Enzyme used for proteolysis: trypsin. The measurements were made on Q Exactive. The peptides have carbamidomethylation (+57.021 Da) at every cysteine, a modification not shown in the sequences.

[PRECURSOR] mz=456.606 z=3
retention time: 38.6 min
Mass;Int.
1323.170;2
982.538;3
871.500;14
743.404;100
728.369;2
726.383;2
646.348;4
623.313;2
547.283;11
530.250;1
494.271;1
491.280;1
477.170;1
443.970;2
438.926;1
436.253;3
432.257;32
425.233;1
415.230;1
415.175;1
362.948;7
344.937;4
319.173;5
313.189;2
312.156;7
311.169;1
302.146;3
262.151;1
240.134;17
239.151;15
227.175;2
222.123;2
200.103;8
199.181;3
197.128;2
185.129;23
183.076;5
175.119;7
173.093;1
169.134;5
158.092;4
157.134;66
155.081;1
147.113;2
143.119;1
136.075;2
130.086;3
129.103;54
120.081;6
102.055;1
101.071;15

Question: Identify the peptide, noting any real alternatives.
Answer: ALLAQKPVDLGSR
Assignment confidence: firm, 99%
Other possibilities: none

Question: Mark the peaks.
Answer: 743.404 y7, 157.134 a2, 432.257 y4, 185.129 b2, 101.071 Imm-Q, 871.500 y8, 547.283 y5, 200.103 AQ internal, 312.156 PVD internal, 175.119 y1, 169.134 PV-28 internal, 319.173 y3, 158.092 y1-17, 646.348 y6, 199.181 LL-28 internal, 982.538 y9-17, 302.146 y3-17, 436.253 y8^2+, 726.383 y7-17, 197.128 PV internal, 227.175 LL internal, 313.189 LAQ internal, 491.280 y9-18^2+, 415.230 y4-17, 262.151 y2

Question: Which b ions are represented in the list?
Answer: b2.

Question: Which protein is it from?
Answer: 2-hydroxyacyl-CoA dehydratase (FUT82_00075, A0AAF1DB93, Treponema phagedenis), residues 554 to 566; number of other genes with the same peptide: 1.